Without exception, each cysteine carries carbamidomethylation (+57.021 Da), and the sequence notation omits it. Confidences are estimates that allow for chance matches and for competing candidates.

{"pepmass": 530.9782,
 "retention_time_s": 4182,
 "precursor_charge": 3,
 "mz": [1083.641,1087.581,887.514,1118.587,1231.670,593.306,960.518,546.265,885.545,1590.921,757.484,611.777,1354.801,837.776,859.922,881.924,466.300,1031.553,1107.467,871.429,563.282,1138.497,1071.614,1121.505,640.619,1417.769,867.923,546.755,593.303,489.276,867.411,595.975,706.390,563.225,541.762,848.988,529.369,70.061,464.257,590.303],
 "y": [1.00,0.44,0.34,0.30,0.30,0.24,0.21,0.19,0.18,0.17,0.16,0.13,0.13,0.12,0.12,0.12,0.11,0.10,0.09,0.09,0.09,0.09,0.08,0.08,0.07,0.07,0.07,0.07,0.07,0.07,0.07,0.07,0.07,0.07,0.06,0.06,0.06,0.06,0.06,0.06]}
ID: HVLNELQDLGLLVK
Match probability: 0.90
Modifications: none
Calculated monoisotopic mass: 1589.9141 Da
Error: -0.8 ppm
Share of listed intensity explained: 15%
Backbone bonds with an ion: 6 of 13
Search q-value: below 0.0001
Protein's organism: Cuniculiplasma divulgatum
Neutral mass: 1589.913 Da
Matched peaks: 529.369 (y5), 757.484 (y7), 885.545 (y8), 1354.801 (y12), 464.257 (b4), 593.303 (b5), 706.390 (b6), 1590.921 (p)

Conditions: Sample origin: Cuniculiplasma divulgatum. The sample: strain: S5 (JCM 30642T); material: cells; medium: modified DSMZ medium 88. Digestion of the proteins employed trypsin.